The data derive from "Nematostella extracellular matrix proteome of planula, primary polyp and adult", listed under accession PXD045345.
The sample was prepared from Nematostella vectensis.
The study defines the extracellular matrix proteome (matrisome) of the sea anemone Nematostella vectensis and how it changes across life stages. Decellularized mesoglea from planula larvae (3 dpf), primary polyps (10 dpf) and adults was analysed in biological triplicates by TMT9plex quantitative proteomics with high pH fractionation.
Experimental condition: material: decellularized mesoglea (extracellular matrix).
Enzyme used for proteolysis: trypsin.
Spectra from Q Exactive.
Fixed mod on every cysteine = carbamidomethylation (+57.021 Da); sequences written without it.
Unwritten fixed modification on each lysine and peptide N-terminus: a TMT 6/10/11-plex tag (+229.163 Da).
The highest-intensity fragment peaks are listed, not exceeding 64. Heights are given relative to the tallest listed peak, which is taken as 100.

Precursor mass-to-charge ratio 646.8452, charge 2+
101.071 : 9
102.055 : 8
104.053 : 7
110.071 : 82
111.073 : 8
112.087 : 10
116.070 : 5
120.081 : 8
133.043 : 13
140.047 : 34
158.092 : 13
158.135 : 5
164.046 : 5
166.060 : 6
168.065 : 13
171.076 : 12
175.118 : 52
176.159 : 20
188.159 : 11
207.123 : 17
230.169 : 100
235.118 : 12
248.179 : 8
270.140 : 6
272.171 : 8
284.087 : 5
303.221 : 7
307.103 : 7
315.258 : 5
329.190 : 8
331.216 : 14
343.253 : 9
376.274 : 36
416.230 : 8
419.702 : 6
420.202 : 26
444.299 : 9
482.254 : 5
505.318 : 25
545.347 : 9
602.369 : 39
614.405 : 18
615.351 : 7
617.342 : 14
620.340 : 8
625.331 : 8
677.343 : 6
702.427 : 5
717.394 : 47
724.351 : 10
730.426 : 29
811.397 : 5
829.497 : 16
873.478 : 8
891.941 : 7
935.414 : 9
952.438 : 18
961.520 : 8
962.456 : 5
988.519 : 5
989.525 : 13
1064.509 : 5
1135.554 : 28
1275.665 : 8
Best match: TITVNDNMR [0.95]
Modifications: only the fixed ones
Chemical formula: C50[13C]4H94N15[15N]O18S
Precursor mass error: +0.1 ppm
Explained intensity: 26%
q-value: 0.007
Species: Nematostella vectensis
Precursor neutral mass: 1291.676 Da
Explained peaks: intact tag at 230.169; y1+ at 175.118; y3+ at 420.202; b1+ at 331.216; y1-NH3+ at 158.092; imm R-NH3 at 112.087; b3+ at 545.347; b2+ at 444.299; b6+ at 873.478; imm M at 104.053; a1+ at 303.221